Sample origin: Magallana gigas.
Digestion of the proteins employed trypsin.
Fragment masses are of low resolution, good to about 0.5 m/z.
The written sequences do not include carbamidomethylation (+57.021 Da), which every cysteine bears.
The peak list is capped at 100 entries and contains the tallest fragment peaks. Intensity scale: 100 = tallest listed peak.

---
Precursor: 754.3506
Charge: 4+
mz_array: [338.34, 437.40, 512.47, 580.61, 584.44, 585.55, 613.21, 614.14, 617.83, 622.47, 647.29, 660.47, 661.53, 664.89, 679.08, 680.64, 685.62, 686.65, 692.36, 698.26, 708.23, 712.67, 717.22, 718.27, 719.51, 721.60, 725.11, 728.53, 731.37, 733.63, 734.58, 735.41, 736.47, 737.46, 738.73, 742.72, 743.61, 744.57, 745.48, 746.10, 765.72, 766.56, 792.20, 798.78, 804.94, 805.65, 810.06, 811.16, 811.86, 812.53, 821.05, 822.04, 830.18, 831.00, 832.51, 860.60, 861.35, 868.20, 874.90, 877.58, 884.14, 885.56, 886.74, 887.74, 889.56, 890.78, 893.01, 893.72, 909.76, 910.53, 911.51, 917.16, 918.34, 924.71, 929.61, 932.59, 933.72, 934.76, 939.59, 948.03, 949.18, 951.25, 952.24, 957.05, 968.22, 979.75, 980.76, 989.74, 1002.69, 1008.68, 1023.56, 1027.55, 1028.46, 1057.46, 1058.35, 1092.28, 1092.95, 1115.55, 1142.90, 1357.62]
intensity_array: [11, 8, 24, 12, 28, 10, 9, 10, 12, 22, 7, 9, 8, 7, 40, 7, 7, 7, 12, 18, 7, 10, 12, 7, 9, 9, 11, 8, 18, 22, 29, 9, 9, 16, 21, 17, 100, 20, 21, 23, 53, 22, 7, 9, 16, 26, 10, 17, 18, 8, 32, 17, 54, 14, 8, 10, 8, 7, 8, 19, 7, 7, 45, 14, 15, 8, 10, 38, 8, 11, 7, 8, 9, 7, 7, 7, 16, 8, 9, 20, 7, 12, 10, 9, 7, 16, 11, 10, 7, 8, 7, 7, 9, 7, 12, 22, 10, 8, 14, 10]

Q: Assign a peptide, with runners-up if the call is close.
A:
* KPFDYSGDFGELEPLKDDETM(ox)FVYR, confident

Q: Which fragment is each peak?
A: 338.34 = y2 | 437.40 = y3 | 584.44 = y4 | 731.37 = y5 | 832.51 = y6 | 660.47 = y10++ | 765.72 = y12++ | 830.18 = y13++ | 886.74 = y14++ | 951.25 = y15++ | 979.75 = y16++ | 910.53 = b8 | 1057.46 = b9 | 622.47 = b11++ | 679.08 = b12++ | 743.61 = b13++ | 792.20 = b14++ | 1027.55 = b18++ | 1092.28 = b19++ | 1142.90 = b20++ | 821.05 = y13-H2O++ | 585.55 = y4 M+1 | 911.51 = b8 M+1

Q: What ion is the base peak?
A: The signal at m/z 743.61 is annotated b13++: the first 13 residues (KPFDYSGDFGELE), charge 2+.

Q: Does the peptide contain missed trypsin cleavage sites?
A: The peptide has 1, after K16.

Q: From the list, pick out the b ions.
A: b8, b9, b11, b12, b13, b14, b18, b19 and b20.

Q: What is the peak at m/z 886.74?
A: m/z: 886.74 | Ion: y14++ | Description: the last 14 residues (LEPLKDDETMFVYR), charge 2+